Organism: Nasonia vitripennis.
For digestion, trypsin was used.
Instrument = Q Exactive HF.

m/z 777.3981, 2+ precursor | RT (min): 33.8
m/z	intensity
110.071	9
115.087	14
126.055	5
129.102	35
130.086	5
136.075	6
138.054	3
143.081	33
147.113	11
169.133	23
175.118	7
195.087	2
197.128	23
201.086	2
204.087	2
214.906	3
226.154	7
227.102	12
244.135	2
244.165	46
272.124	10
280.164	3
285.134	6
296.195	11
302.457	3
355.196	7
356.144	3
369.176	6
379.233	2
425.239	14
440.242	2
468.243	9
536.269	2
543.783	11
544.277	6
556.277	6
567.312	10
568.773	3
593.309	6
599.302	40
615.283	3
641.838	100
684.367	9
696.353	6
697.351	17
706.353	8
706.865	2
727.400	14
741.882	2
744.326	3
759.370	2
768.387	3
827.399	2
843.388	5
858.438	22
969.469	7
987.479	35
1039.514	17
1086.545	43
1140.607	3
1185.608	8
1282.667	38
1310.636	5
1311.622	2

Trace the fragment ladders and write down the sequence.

The precursor, m/z 777.3981 with charge state 2+, has neutral mass 1552.782 Da.

y series | from C-terminus | start H2O + H+ (19.018):
y1 147.113: +128.095 = K
y2 244.165: +97.052 = P
y? 599.302: +355.137 = a stretch of undetermined residues
y? 727.400: +128.098 = K
y? 858.438: +131.038 = M
y? 987.479: +129.041 = E
y? 1086.545: +99.066 = V
y? 1185.608: +99.063 = V
y? 1282.667: +97.059 = P
From the last y ion up to MH+: 271.12 = a gap that may be D + R (this step gives no order)

Here is the b series, read from the N-terminus and starting from a proton (1.007):
b2 143.081: +142.074 = perhaps A + A
b3 272.124: +129.043 = E
b4 369.176: +97.052 = P
b5 468.243: +99.067 = V
b6 567.312: +99.069 = V
b7 696.353: +129.041 = E
b8 827.399: +131.046 = M
b? 1310.636: +483.237 = a stretch of undetermined residues
What is left from the last b ion to MH+ less water: 225.14 = a gap that may be K + P (this step gives no order)

These singly charged ions give only part of the sequence: (142.074 Da)EPVVEMK(355.137 Da)PK.

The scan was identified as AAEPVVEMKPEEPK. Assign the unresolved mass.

142.074 = AA (calculated 142.074)
355.137 = PEE (calculated 355.138)
Whole peptide: calculated 1552.781 Da, measured 1552.782.

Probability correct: 99%
Matched peaks: 641.838 (y_11^2+) | 244.165 (y_2) | 1086.545 (y_9) | 599.302 (y_5) | 1282.667 (y_11) | 987.479 (y_8) | 129.102 (y_1-H2O) | 143.081 (b_2) | 169.133 (PV-CO internal) | 197.128 (PV internal) | 858.438 (y_7) | 697.351 (y_12-H2O^2+) | 115.087 (a_2) | 425.239 (EPVV internal) | 727.400 (y_6) | 227.102 (EP internal) | 147.113 (y_1) | 543.783 (y_9^2+) | 296.195 (PVV internal) | 567.312 (b_6) | 272.124 (b_3) | 468.243 (b_5) | 1185.608 (y_10) | 706.353 (y_12^2+) | 355.196 (y_3-H2O) | 226.154 (y_2-H2O) | 969.469 (y_8-H2O) | 593.309 (y_10^2+) | 369.176 (b_4) | 696.353 (b_7) | 556.277 (PVVEM internal) | 130.086 (y_1-NH3) | 1310.636 (b_12) | 356.144 (PEE internal) | 768.387 (precursor-H2O^2+) | 741.882 (y_13^2+) | 827.399 (b_8) | 201.086 (AE internal)